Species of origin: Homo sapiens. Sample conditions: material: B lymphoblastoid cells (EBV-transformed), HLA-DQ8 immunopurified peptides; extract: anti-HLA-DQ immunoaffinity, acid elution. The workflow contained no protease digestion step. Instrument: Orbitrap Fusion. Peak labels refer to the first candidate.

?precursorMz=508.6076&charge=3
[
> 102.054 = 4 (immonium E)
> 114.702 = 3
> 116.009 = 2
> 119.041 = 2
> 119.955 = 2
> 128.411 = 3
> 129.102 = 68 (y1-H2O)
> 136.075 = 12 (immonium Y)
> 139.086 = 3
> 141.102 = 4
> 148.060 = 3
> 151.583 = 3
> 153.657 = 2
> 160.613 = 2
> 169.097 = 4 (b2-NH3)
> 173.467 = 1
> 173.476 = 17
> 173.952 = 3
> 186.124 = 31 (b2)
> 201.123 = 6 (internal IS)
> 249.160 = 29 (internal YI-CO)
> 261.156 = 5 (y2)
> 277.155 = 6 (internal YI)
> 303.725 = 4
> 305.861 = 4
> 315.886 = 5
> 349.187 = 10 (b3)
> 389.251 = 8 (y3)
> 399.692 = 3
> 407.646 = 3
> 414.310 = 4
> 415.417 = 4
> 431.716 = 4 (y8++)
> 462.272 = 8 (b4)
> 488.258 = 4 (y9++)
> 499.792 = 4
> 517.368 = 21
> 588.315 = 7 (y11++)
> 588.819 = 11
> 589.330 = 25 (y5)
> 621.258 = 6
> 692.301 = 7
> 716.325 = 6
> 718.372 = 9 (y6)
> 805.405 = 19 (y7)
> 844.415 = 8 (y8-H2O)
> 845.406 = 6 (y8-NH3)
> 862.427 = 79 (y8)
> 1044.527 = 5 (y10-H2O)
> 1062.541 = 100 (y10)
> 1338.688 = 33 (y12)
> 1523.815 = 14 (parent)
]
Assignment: GKYISIGSEAEKNK
Chance of being right: 99%
Molecular formula: C66H110N18O23 | Monoisotopic mass: 1522.7991 Da | Backbone bonds with an ion: 10 of 13 | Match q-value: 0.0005 | Protein: Leucyl-cystinyl aminopeptidase (LNPEP, Q9UIQ6) | Protein positions: 879-892 | Taxon: Homo sapiens | Order taken from the database: G1-K2, A10-E11, N13-K14